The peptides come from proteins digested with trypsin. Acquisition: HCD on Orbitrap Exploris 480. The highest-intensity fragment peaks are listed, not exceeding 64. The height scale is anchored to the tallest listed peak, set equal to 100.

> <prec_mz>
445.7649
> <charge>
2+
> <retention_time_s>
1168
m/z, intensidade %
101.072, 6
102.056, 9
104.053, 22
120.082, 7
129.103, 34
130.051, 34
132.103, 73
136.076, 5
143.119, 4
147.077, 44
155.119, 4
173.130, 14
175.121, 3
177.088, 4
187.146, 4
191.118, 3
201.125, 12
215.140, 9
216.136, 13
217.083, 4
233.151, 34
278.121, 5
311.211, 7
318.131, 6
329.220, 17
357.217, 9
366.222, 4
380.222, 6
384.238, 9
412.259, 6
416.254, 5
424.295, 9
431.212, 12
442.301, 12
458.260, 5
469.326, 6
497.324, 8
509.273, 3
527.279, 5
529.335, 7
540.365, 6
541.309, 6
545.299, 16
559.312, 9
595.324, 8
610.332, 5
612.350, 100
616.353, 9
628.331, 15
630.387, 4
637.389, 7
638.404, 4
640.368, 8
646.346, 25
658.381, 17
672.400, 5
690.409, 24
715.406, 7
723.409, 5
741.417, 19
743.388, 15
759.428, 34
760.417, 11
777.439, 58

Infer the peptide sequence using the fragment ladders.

The precursor at m/z 445.7649, charge 2+, has a neutral mass of 889.515 Da.

y ions, from the C-terminus, starting at water plus a proton (19.018):
y1 132.103: +113.085 = L/I
y2 233.151: +101.048 = T
y(n) 690.409: +457.258 = a gap (residues unknown)
y(n) 777.439: +87.030 = S
Intact peptide (MH+) less the final y ion: 113.08 = L/I

The b series goes from the N-terminus, and its starting value is a proton (1.007):
b2 201.125: +200.118 = a gap that fits L/I + S, or T + V (order open)
b3 329.220: +128.095 = K
b4 442.301: +113.081 = L/I
b5 529.335: +87.034 = S
b6 658.381: +129.046 = E
b7 759.428: +101.047 = T
Going from the last b ion to the whole peptide (MH+ minus water): 113.08 = L/I

We match the spectrum to LSKISETL, calculated mass 889.512 Da. The masses do not tell L from I, so that choice is not read from the ladders.

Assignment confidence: 0.99
Peaks accounted for:
y1: 132.103
y2: 233.151
y6: 690.409
y7: 777.439
b2: 201.125
b3: 329.220
b4: 442.301
b5: 529.335
b6: 658.381
b7: 759.428
b7(2+): 380.222
y2-H2O: 215.140
y4-H2O: 431.212
y6-H2O: 672.400
y7-NH3: 760.417
b3-H2O: 311.211
b4-H2O: 424.295
b6-H2O: 640.368
b7-H2O: 741.417
a2: 173.130
a6: 630.387
internal-SK: 216.136
internal-SE: 217.083
internal-SET: 318.131
internal-SKIS: 416.254
internal-KISE: 458.260
E immonium: 102.056